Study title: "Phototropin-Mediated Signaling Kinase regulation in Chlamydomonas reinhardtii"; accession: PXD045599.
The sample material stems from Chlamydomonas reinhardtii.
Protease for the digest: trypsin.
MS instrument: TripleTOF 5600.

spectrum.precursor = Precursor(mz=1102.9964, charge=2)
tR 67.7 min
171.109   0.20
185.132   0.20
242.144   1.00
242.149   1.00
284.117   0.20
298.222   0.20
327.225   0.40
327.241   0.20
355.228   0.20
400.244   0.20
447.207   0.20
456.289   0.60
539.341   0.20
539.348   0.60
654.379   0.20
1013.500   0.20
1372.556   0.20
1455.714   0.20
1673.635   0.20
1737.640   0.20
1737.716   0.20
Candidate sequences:
  AVALLGEDDEDEDDDM[+15.9949]PLAR	0.90
Chemical formula: C89H141N23O40S
Calculated monoisotopic mass: 2203.9427 Da
Error: +16.1 ppm
Matched intensity: 41%
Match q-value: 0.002
Organism: Chlamydomonas reinhardtii
Cleavage: one end was not made by the enzyme
Annotated peaks:
m/z 171.11: b2
m/z 242.15: b3
m/z 355.23: b4
m/z 456.29: y4
m/z 654.38: b7
m/z 1372.56: b13
m/z 1673.64: y15-CH4SO
m/z 1737.64: y15